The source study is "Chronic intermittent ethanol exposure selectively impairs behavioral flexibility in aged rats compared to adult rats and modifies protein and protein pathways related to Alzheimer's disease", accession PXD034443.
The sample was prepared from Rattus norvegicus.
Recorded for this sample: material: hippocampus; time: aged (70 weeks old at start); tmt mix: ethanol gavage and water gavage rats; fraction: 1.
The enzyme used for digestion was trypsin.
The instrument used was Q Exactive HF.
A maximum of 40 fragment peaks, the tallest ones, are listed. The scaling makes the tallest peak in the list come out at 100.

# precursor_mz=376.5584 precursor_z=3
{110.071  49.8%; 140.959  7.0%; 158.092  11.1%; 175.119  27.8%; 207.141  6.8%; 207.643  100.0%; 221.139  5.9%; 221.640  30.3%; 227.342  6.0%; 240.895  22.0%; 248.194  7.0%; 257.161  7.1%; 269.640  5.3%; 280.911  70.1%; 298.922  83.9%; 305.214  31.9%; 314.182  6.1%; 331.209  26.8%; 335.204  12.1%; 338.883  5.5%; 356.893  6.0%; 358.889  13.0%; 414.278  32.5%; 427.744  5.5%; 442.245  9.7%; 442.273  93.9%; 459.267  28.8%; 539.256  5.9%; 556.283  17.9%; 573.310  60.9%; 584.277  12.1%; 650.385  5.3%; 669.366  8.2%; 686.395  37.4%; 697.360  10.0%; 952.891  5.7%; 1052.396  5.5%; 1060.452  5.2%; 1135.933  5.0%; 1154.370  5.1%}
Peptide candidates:
1) (tmtpro)-HLNQGVR, probability 0.99
Mods: a TMTpro tag on the N-terminus | Elemental formula: C42[13C]7H83N15[15N]2O13 | Calculated monoisotopic mass: 1126.6532 Da | Source protein: receptor protein-tyrosine kinase (Epha4, D3ZZK3) | Position in protein: 588-594 | Species: Rattus norvegicus | Order taken from the database: none
Annotated peaks:
110.071,H immonium
158.092,y1-NH3
175.119,y1
221.640,b1++
257.161,y2-NH3
305.214,cleaved tag
314.182,y3-NH3
331.209,y3
335.204,b3++
414.278,a1
427.744,b5++
442.245,y4-NH3
442.273,b1
459.267,y4
556.283,y5-NH3
573.310,y5
669.366,y6-NH3
686.395,y6